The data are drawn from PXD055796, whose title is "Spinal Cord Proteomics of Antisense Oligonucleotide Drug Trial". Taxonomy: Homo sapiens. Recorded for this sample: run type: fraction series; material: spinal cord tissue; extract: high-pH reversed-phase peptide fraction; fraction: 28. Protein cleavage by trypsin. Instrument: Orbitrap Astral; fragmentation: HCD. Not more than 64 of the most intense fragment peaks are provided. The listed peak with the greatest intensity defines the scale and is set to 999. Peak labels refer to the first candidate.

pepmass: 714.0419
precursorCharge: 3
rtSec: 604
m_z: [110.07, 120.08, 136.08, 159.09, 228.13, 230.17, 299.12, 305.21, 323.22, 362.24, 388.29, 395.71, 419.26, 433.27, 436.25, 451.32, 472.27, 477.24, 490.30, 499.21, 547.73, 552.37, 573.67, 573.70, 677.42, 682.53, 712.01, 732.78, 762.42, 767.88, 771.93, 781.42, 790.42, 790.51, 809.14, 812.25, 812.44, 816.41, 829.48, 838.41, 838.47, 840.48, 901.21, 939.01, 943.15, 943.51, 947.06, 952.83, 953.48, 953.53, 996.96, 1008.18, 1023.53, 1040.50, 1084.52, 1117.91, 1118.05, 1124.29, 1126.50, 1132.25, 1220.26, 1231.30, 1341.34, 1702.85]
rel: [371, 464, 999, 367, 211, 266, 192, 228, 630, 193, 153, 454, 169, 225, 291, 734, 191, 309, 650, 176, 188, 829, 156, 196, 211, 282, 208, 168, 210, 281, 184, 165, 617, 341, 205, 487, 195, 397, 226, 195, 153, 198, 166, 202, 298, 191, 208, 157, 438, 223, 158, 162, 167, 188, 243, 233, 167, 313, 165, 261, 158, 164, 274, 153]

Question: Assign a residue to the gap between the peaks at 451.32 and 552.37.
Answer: Here the gap is 101.05, a match for threonine (T) with its residue mass of 101.05.

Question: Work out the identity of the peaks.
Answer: 136.08 = immonium Y, 159.09 = immonium W, 305.21 = whole tag, 419.26 = b(1), 451.32 = y(1), 472.27 = y(5) 2+, 490.30 = b(2), 552.37 = y(2), 790.42 = b(4), 812.44 = y(4)-NH3, 829.48 = y(4), 943.51 = y(5), 953.48 = b(5), 1084.52 = b(6)

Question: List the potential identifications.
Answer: [TMTpro]-NAWNYMLNNYTK[TMTpro] 0.99

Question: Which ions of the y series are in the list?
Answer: y1, y2, y4 and y5.

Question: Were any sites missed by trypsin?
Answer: No, none.

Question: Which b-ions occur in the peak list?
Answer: b1, b2, b4, b5 and b6.